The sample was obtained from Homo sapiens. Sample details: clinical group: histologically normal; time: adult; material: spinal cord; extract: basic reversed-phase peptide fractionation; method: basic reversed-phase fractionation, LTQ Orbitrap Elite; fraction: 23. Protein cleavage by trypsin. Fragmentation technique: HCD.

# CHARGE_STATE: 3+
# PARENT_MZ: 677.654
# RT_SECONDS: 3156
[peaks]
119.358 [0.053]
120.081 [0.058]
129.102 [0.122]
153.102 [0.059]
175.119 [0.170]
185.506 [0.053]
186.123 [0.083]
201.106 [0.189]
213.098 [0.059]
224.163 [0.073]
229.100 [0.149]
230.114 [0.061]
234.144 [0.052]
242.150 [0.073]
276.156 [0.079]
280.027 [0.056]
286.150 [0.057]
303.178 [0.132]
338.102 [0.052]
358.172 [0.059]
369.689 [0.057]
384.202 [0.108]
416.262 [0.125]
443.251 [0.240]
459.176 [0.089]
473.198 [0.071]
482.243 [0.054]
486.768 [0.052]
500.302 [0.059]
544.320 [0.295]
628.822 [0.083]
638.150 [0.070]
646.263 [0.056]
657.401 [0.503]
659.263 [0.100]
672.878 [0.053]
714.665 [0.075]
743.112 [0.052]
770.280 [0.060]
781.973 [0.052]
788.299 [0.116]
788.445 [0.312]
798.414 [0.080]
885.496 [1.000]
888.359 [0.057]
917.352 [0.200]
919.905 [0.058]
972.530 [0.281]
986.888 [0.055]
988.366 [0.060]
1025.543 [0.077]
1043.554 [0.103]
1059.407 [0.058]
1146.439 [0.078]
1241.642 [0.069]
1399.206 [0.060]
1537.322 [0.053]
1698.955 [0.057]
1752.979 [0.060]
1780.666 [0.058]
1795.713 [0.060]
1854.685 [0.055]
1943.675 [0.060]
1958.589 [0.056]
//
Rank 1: (carb)-GKEDEGEEAASPMLQIQR
Confidence: almost certain
Modifications: carbamylation on the N-terminus; Chemical formula: C82H135N25O33S; Calculated mass: 2029.9375 Da; Bond coverage: 14 of 17; Source protein: Cytoplasmic dynein 1 heavy chain 1 (DYNC1H1, Q14204); Protein positions: 2400-2417; Taxon: Homo sapiens; Residues whose order the peaks leave open: G1-E3, E5-G6
Peak labels: y(1) (175.12), int PM-CO (201.11), int PM (229.10), int AAS (230.11), int LQ (242.15), y(2)-NH3 (286.15), y(2) (303.18), b(3) (358.17), y(3) (416.26), y(7)^2+ (443.25), b(8)^2+ (459.18), b(4) (473.20), y(8)^2+ (486.77), y(4) (544.32), y(5) (657.40), b(6) (659.26), b(7) (788.30), y(6) (788.45), y(7) (885.50), b(8) (917.35), b(17)-H2O^2+ (919.91), y(8) (972.53), y(9)-H2O (1025.54), y(9) (1043.55)